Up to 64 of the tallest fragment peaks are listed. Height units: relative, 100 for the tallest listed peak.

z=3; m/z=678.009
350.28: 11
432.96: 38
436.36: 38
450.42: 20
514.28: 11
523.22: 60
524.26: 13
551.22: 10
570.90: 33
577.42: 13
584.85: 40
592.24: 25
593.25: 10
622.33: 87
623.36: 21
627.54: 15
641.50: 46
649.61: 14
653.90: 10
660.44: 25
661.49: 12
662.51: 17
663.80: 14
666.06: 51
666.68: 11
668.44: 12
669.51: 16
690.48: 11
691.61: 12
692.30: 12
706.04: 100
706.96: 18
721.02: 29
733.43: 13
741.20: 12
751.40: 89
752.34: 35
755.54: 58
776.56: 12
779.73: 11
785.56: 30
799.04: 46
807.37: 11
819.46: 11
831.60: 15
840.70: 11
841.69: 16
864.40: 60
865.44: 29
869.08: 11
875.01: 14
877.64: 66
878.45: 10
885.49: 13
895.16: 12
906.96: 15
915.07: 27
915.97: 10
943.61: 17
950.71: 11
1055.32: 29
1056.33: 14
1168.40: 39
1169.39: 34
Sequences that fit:
1. MFALEGKDYILEVSTMGK (confidence 99%)
Mods: none | Molecular formula: C91H146N20O28S2 | Calculated monoisotopic mass: 2031.0057 Da | Share of listed intensity explained: 70% | Backbone bonds with an ion: 14 of 17 | Measured neutral mass: 2031.005 Da
Fragment ions: 436.36 -> y4, 523.22 -> y5 +S, 622.33 -> y6 +V, 751.40 -> y7 +E, 864.40 -> y8 +L, 432.96 -> y8++, 570.90 -> y10++ +YI, 692.30 -> y12++ +KD, 721.02 -> y13++ +G, 785.56 -> y14++ +E, 877.64 -> y16++ +AL, 350.28 -> b3 +MFA, 592.24 -> b5 +LE, 1055.32 -> b9, 1168.40 -> b10 +I, 584.85 -> b10++, 641.50 -> b11++ +L, 706.04 -> b12++ +E, 755.54 -> b13++ +V, 799.04 -> b14++ +S, 915.07 -> b16++ +TM, 943.61 -> b17++ +G, 524.26 -> y5 iso1, 593.25 -> b5 iso1, 623.36 -> y6 iso1, 752.34 -> y7 iso1, 865.44 -> y8 iso1, 1056.33 -> b9 iso1, 1169.39 -> b10 iso1

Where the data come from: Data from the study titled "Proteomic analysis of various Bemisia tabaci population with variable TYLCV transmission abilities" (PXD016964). Origin (species): Bemisia tabaci. Sample details: material: whole adult insects; medium: cotton seedlings. The proteins underwent trypsin digestion. The measurements were made on LTQ Orbitrap Velos. MS2 resolution: low (0.5 m/z tolerance).